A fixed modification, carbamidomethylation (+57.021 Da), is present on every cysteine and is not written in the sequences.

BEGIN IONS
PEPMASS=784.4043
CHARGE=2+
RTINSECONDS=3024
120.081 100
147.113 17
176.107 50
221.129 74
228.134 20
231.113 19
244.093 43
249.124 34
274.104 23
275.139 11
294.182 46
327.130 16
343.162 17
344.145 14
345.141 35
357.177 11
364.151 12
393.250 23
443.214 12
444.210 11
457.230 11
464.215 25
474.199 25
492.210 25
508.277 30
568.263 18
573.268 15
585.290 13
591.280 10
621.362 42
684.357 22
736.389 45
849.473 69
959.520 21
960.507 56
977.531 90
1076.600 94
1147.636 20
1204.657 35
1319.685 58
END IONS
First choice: FTDGAVQLDLDVFK
Match confidence: 99%
Molecular formula: C72H110N16O23; Theoretical neutral mass: 1566.7930 Da; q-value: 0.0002; Observed mass: 1566.794 Da; Order not shown by the fragments: F1-T2
Fragment assignments:
| m/z | ion |
|---|---|
| 147.113 | y1 |
| 294.182 | y2 |
| 393.250 | y3 |
| 508.277 | y4 |
| 621.362 | y5 |
| 736.389 | y6 |
| 849.473 | y7 |
| 977.531 | y8 |
| 1076.600 | y9 |
| 1147.636 | y10 |
| 1204.657 | y11 |
| 1319.685 | y12 |
| 249.124 | b2 |
| 364.151 | b3 |
| 492.210 | b5 |
| 591.280 | b6 |
| 959.520 | y8-18 |
| 960.507 | y8-17 |
| 231.113 | b2-18 |
| 474.199 | b5-18 |
| 573.268 | b6-18 |
| 221.129 | a2 |
| 464.215 | a5 |
| 228.134 | internal VQ |
| 244.093 | internal DGA |
| 274.104 | internal TDG |
| 343.162 | internal DGAV |
| 344.145 | internal DLD |
| 345.141 | internal TDGA |
| 357.177 | internal QLD |
| 443.214 | internal DLDV |
| 457.230 | internal LDLD |
| 120.081 | F immonium |

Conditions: This sample is of Prevotella intermedia ATCC 25611 = DSM 20706 origin. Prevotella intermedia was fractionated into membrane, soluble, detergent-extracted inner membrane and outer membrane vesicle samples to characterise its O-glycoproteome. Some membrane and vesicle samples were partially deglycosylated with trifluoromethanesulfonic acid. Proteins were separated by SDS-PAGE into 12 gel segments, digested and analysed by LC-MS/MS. The sample: strain: ATCC 25611. Proteins were proteolysed with trypsin. MS/MS on Orbitrap Fusion Lumos, fragmentation by HCD.